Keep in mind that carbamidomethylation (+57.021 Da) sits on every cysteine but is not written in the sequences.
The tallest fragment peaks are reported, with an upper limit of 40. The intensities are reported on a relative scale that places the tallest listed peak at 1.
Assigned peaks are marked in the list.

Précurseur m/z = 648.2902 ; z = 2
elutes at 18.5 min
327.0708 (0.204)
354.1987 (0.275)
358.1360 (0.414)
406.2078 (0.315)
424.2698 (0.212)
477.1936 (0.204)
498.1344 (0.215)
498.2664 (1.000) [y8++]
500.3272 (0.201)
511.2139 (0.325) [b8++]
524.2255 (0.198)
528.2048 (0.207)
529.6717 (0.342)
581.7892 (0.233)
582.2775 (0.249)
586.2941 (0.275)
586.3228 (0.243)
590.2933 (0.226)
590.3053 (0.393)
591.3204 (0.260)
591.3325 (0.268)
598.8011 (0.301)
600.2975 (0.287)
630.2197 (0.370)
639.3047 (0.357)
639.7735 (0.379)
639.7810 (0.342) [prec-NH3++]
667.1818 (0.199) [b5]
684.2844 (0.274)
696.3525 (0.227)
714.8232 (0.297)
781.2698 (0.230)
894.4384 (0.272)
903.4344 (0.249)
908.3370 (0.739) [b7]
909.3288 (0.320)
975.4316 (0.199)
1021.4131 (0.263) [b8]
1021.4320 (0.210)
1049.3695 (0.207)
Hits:
1. Y[Phospho]GHDNLQLQK	0.85
PTMs: phosphorylation on Y1; Share of listed intensity explained: 24%; Bonds covered: 4 of 9; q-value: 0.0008; Measured neutral mass: 1294.566 Da

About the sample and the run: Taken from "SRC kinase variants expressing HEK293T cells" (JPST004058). Origin (species): Homo sapiens. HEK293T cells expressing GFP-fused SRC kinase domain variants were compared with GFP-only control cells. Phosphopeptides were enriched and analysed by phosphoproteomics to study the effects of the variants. The peptides result from digestion with trypsin.